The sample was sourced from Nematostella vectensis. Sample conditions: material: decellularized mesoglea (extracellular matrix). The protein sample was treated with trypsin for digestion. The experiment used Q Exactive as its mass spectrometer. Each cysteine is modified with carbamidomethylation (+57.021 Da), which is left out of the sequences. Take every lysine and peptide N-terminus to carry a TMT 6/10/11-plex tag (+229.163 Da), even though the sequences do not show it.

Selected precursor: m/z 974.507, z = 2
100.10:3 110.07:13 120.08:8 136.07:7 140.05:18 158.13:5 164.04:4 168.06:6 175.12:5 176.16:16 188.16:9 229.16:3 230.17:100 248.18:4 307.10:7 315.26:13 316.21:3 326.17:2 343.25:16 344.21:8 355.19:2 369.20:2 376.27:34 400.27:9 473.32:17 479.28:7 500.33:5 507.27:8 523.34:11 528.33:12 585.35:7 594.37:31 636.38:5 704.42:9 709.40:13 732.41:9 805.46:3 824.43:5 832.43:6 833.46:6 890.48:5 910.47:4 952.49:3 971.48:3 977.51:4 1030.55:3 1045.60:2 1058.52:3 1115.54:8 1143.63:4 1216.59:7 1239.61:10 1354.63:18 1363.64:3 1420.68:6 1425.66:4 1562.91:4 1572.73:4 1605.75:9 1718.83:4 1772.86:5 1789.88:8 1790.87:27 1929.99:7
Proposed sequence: LGQGFTGSFDDAFK 99%
Elemental formula: C84[13C]8H136N18[15N]2O26 | Cleavages seen: 13 of 13 | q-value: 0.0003 | Protein's organism: Nematostella vectensis | Measured neutral mass: 1946.999 Da
Fragment assignments: immonium F at 120.08, cleaved tag at 230.17, a1 at 315.26, b1 at 343.25, y1 at 376.27, b2 at 400.27, a3 at 500.33, y2 at 523.34, b3 at 528.33, b4 at 585.35, y3 at 594.37, a5 at 704.42, y4 at 709.40, b5 at 732.41, a6 at 805.46, y5 at 824.43, b6 at 833.46, b7 at 890.48, y6 at 971.48, b8 at 977.51, y7 at 1058.52, y8 at 1115.54, y9 at 1216.59, b10 at 1239.61, b11 at 1354.63, y11 at 1420.68, b12 at 1425.66, b13 at 1572.73, y13 at 1605.75